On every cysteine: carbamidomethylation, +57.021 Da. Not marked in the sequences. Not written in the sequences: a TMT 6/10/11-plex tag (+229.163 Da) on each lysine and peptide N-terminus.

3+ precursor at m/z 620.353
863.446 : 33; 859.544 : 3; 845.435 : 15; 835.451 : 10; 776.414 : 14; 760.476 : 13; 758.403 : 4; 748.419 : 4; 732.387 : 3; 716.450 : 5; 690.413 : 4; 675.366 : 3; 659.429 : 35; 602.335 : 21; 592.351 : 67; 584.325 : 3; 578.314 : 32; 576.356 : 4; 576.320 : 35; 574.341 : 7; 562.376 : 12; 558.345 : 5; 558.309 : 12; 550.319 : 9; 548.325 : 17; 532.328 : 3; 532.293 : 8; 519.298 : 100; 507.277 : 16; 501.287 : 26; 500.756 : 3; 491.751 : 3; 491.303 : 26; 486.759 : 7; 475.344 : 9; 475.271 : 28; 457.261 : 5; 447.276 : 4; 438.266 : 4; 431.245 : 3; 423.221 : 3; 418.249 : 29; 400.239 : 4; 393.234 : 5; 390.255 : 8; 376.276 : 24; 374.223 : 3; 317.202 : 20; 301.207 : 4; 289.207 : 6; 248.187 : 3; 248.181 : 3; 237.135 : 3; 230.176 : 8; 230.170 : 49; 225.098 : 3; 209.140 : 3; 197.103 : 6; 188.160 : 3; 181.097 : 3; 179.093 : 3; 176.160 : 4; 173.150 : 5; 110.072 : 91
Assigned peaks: y1 +K at 376.276, y2 +V at 475.344, y3 +S at 562.376, y4 +P at 659.429, y5 +T at 760.476, y6 +V at 859.544, b1 +Y at 393.234, b2 +N at 507.277, b3 +A at 578.314, b4 +P at 675.366, b5 +T at 776.414, b6 +S at 863.446, b7^2 +H at 500.756, b5-H2O at 758.403, b6-H2O at 845.435, b7-H2O^2 at 491.751, a3 at 550.319, a5 at 748.419, a6 at 835.451, imm. H at 110.072, cleaved tag at 230.170
Putative IDs:
1. YNAPTSHVTPSVK [confident]
Chemical formula: C78[13C]8H137N19[15N]2O24 | Calculated monoisotopic mass: 1858.0354 Da | Matched intensity: 43% | Bonds covered: 12 of 12 | Taxon: Homo sapiens | Measured neutral mass: 1858.037 Da | Residues the ladder does not order: none

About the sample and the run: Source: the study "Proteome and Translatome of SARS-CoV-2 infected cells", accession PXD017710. Species: Homo sapiens. Experimental condition: run type: fraction series; material: cells; fraction: 8. Proteins were proteolysed with trypsin. Setup: Q Exactive HF, HCD.